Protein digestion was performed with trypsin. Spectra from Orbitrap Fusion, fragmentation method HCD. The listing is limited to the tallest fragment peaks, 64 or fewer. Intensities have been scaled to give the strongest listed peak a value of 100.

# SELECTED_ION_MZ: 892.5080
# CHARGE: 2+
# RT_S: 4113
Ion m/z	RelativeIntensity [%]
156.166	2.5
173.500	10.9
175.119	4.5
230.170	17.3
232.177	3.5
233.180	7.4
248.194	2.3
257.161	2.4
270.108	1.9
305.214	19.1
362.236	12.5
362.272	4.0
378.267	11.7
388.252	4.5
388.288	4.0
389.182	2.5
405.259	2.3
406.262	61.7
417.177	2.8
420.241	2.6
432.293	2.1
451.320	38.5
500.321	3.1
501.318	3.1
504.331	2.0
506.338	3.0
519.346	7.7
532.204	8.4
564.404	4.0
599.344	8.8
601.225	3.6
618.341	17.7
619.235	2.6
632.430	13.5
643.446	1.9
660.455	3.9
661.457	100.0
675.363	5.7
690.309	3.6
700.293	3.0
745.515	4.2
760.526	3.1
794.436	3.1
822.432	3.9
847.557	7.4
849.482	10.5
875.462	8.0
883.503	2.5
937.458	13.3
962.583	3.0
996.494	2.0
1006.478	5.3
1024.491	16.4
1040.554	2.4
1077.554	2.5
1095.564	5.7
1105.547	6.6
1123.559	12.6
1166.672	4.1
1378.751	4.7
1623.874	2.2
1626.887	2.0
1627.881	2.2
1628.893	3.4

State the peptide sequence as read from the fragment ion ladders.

The 2+ precursor ion, m/z 892.5080, has neutral mass 1783.001 Da.

y series | from C-terminus | start H2O + H+ (19.018):
y1 451.320: +432.302 = K(+304.21)
y2 564.404: +113.084 = L/I
y3 661.457: +97.053 = P
y4 760.526: +99.069 = V
y5 847.557: +87.031 = S
y6 962.583: +115.026 = D
y8 1166.672: +204.089 = a mass that would fit F + G
y10 1378.751: +212.079 = a mass that would fit D + P
Last y -> MH+ (whole peptide): 405.26 = T with the terminal +304.21

b series from the N-terminal end, starting value H+ (1.007):
b1 406.262: +405.255 = T with the terminal +304.21
b3 618.341: +212.079 = a mass that would fit D + P
b4 675.363: +57.022 = G
b5 822.432: +147.069 = F
b6 937.458: +115.026 = D
b7 1024.491: +87.033 = S
b8 1123.559: +99.068 = V
Gap between the last b ion and the whole peptide (MH+, less water): 642.44 = a stretch that the mass alone does not identify

That gives [+304.2071]-T<212.079>GFDSVPLK[+304.2071]; these steps do not settle the rest. I and L are not distinguished.

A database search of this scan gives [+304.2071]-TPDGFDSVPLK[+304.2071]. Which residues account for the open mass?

PD accounts for the 212.079 gap (calc. 212.080).
Its calculated mass is 1783.001 Da, and the precursor gives 1783.001.

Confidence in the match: 99%
Explained peaks:
- 661.457: y3
- 406.262: b1
- 451.320: y1
- 305.214: cleaved tag
- 618.341: b3
- 1024.491: b7
- 937.458: b6
- 1123.559: b8
- 378.267: a1
- 532.204: int(PDGFD)
- 847.557: y5
- 1105.547: b8-H2O
- 675.363: b4
- 1095.564: a8
- 1006.478: b7-H2O
- 1378.751: y10
- 1166.672: y8
- 564.404: y2
- 822.432: b5
- 760.526: y4
- 794.436: a5
- 962.583: y6
- 417.177: int(PDGF)
- 619.235: int(PDGFDS)
- 883.503: p-H2O++
- 996.494: a7
- 643.446: y3-H2O
- 270.108: int(PDG)